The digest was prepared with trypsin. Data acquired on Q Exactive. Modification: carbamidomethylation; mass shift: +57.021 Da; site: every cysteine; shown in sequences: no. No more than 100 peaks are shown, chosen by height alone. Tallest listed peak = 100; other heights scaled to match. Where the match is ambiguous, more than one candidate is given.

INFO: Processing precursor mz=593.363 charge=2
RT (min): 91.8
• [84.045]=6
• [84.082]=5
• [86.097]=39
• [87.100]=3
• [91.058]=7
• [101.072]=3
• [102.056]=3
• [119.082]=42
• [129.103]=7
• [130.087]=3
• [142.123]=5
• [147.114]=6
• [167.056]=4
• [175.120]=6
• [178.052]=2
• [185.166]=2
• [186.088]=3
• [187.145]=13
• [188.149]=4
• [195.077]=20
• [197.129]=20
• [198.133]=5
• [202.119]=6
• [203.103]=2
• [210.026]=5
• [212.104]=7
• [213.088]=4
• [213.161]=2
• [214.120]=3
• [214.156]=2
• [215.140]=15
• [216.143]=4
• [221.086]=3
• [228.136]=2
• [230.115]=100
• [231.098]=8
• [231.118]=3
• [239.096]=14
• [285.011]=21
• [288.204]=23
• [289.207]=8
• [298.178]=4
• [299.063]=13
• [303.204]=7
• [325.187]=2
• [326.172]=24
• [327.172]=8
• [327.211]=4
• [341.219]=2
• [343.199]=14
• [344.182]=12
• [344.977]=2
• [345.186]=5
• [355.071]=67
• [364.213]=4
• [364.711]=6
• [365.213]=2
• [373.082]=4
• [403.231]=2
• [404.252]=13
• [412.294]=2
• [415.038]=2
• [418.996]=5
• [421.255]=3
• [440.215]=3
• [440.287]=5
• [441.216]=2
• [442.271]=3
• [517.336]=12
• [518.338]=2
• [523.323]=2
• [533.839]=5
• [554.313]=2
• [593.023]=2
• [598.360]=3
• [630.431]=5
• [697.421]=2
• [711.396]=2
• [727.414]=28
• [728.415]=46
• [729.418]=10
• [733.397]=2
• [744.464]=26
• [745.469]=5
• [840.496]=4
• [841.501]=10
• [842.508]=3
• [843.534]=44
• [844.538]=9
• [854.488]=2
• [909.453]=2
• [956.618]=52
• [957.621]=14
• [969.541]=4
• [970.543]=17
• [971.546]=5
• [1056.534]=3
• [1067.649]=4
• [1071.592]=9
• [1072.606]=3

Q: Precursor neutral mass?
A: 1184.711 Da [(m/z − 1.00728) × 2].

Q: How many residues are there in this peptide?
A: A total of 11 residues.

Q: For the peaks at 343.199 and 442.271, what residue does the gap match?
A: A gap of 99.072 fits valine (V), residue mass 99.068.

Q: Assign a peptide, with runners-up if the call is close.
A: TQIVNILTGVK
P(correct): 0.99

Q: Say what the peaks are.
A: b2 (230.115), y9 (956.618), y8 (843.534), L/I immonium (86.097), y7 (744.464), b3-17 (326.172), b3 (343.199), y9+i (957.621), y4 (404.252), y5 (517.336), y8+i (844.538), b3-17+i (327.172), b2-18 (212.104), y3 (303.204), y1-18 (129.103), a2 (202.119), y1 (147.114), Q-17 immonium (84.045), K-17 immonium (84.082), y10-18^2 (533.839), internal-IVNI (440.287), y7+i (745.469), b2-17 (213.088), y10-17 (1067.649), L/I immonium+i (87.100), internal-VN (214.120), Q immonium (101.072), b2+i (231.118), b4 (442.271), y1-17 (130.087), b3-18 (325.187), internal-QIV (341.219), internal-IV-28 (185.166), y5+i (518.338), internal-NI (228.136), internal-IV (213.161)
Apparently also in the isolation window: ITELPNLDIR [z=2] - y1 (175.120), b2 (215.140), y2 (288.204), b3 (344.182), y3 (403.231), y6 (727.414), y7 (840.496), y8 (969.541)